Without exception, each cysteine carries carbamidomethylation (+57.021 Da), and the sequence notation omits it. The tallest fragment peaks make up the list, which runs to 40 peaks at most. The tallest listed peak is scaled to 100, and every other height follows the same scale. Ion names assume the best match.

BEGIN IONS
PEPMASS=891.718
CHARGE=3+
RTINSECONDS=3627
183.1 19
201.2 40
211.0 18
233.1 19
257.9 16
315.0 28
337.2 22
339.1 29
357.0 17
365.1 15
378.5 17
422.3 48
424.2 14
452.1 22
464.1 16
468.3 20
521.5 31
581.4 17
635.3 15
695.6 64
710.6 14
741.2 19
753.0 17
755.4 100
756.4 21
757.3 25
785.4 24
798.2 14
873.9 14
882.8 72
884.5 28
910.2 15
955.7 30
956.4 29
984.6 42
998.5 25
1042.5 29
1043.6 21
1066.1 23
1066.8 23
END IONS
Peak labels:
201.2	a2
378.5	y7^2
422.3	y4
464.1	y13^3
468.3	b4-18
521.5	y5
695.6	y13^2
753.0	y14^2
755.4	y7
756.4	y7+i
882.8	y17^2
884.5	y8
956.4	y18^2
984.6	y19^2
1042.5	y10
1043.6	y10+i
1066.1	y20^2
Candidate: EVQEGYGFGSDDPYSSAEPHVSGMK (99%)
Cleavages seen: 11 of 24 | Protein: Transcription intermediary factor 1-beta (Trim28, Q62318) | Taxon: Mus musculus | Precursor neutral mass: 2672.132 Da

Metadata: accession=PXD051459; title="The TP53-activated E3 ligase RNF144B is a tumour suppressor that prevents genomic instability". Sample from Mus musculus. Experimental condition: material: oncogene-expressing (E1A, HRas G12V) mouse embryonic fibroblasts; genotype: control shRNA (Renilla); medium: DMEM with 10% FBS. The proteins had been digested by trypsin. Fragment spectra were generated by HCD and measured on Orbitrap Eclipse. MS2 resolution: low (0.5 m/z tolerance).